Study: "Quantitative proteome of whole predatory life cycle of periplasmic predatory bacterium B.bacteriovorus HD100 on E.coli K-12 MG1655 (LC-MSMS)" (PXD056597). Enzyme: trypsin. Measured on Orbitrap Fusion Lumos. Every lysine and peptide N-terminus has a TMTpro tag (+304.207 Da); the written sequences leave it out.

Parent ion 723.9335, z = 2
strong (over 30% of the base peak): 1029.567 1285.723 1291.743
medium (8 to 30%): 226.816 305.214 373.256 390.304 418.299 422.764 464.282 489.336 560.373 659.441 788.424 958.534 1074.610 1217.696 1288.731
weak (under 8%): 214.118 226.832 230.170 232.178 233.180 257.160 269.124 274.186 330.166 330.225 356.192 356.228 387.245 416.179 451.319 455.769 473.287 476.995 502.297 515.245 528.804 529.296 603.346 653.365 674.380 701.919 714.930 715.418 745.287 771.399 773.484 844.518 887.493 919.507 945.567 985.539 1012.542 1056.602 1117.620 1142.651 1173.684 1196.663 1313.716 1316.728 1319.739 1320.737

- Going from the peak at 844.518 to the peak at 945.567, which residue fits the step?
  Between the peaks lies a gap of 101.049, matching threonine (T), for which the residue mass is 101.048.

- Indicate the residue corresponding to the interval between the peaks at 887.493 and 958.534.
  The spacing of 71.041 matches alanine (A), whose residue mass is 71.037.

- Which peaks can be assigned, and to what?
  274.186 = y2 +VR; 373.256 = y3 +V; 502.297 = y4 +E; 603.346 = y5 +T; 674.380 = y6 +A; 788.424 = y7 +N; 887.493 = y8 +V; 958.534 = y9 +A; 1029.567 = y10 +A; 418.299 = b1 +I; 489.336 = b2 +A; 560.373 = b3 +A; 659.441 = b4 +V; 773.484 = b5 +N; 844.518 = b6 +A; 945.567 = b7 +T; 1074.610 = b8 +E; 1173.684 = b9 +V; 257.160 = y2-NH3; 356.228 = y3-NH3; 771.399 = y7-NH3; 1012.542 = y10-NH3; 1056.602 = b8-H2O; 390.304 = a1; 714.930 = parent-H2O++; 715.418 = parent-NH3++; 330.166 = int(TEV); 356.192 = int(AAVN); 416.179 = int(NATE); 305.214 = intact tag

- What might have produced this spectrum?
  IAAVNATEVVR
P(correct): 99%

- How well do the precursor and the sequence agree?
  The deviation from the calculated m/z of 723.9336 is -0.2 ppm.